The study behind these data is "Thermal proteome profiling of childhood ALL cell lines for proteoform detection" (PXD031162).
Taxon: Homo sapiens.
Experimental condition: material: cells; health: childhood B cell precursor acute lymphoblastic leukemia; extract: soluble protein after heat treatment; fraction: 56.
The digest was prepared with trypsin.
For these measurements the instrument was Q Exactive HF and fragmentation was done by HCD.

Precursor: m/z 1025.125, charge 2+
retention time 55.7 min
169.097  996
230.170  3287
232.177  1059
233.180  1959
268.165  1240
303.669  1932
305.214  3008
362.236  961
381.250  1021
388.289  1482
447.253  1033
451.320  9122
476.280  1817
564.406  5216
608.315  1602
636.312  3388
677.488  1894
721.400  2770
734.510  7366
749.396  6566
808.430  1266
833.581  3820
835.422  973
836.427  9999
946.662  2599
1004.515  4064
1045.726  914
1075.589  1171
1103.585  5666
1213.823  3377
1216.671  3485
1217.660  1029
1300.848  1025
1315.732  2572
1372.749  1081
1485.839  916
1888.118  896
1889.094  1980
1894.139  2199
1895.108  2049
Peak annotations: y1 +K(tmtpro) at 451.320, y2 +L at 564.406, y3 +L at 677.488, y4 +G at 734.510, y5 +V at 833.581, y6 +I at 946.662, y7 +V at 1045.726, y9 +PA at 1213.823, y10 +S at 1300.848, b1 +(tmtpro)-G at 362.236, b2 +N at 476.280, b3 +C(cam) at 636.312, b4 +L at 749.396, b5 +S at 836.427, b7 +PA at 1004.515, b8 +V at 1103.585, b9 +I at 1216.671, b10 +V at 1315.732, b11 +G at 1372.749, b12 +L at 1485.839, a3 at 608.315, a4 at 721.400, a5 at 808.430, a8 at 1075.589, int PA at 169.097, int PAV at 268.165, int PAVI at 381.250, tag ion at 305.214
Ranking:
#1 (tmtpro)-GNC(cam)LSPAVIVGLLK(tmtpro), secure, 99%
Calculated mass: 2048.2313 Da; Explained intensity: 82%; Backbone bonds with an ion: 12 of 13; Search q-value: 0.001; From protein: D-3-phosphoglycerate dehydrogenase (PHGDH, O43175); Residues: 367-380; Taxon: Homo sapiens; Specificity: one end was not made by the enzyme; Order not shown by the fragments: P6-A7